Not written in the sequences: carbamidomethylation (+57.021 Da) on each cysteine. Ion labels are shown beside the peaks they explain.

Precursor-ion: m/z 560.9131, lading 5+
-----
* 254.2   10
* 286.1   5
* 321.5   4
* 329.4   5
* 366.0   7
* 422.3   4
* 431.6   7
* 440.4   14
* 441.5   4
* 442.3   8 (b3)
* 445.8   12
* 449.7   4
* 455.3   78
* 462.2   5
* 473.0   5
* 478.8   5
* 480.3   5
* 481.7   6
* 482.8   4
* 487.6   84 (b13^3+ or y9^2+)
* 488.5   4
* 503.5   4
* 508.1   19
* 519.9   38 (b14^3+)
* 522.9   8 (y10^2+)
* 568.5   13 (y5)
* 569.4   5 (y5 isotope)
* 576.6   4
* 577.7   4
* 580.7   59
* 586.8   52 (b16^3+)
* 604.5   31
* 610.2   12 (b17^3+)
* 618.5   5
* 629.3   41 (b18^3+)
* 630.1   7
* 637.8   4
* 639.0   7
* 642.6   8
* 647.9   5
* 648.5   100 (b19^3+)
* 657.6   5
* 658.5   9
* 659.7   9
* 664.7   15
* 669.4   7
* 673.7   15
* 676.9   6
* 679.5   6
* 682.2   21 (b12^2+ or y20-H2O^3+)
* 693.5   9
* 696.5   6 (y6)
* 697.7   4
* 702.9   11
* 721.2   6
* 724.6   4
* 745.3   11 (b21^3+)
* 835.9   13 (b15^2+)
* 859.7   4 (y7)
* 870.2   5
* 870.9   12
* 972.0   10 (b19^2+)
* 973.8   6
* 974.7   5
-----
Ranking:
1. RREEAPSLRPVAPPISAGGYQPRPAK	0.85
2. something unlisted	0.15
PTMs: none
Elemental formula: C123H202N40O35
Theoretical neutral mass: 2799.5256 Da
Precursor error: +1.2 ppm
Neutral mass: 2799.529 Da

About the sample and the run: Protein cleavage by trypsin. Measured on LTQ Orbitrap (CID). The fragment scans are low resolution (about ±0.5 m/z).